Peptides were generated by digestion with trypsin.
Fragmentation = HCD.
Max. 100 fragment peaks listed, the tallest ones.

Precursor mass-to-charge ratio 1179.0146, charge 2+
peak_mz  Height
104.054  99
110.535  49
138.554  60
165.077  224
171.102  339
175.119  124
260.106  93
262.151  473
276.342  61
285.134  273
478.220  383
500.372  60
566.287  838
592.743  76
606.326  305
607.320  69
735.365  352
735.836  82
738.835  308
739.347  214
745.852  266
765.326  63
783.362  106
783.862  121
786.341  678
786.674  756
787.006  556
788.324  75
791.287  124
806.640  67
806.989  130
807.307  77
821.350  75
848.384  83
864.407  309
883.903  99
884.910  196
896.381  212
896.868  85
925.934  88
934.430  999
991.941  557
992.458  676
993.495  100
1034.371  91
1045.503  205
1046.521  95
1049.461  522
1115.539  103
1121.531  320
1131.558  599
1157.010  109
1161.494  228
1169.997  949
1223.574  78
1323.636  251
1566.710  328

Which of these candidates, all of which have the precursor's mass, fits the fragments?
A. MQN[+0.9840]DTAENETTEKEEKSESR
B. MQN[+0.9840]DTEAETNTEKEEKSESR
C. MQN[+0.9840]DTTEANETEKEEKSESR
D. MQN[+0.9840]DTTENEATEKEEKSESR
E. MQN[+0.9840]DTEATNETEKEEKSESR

Answer A: MQN[+0.9840]DTAENETTEKEEKSESR. Matched b and y fragment ions: 18 for A, 15 for B, 12 for C, 12 for D and 15 for E.

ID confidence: near certain, 98%
Ion assignments: 175.119 is y1; 262.151 is y2; 478.220 is y4; 606.326 is y5; 735.365 is y6; 864.407 is y7; 1121.531 is y9; 1323.636 is y11; 1566.710 is y13; 783.862 is y13^2; 848.384 is y14^2; 883.903 is y15^2; 934.430 is y16^2; 991.941 is y17^2; 1049.461 is y18^2; 260.106 is b2; 791.287 is b7; 1034.371 is b9; 1169.997 is prec-18^2; 104.054 is imm(M)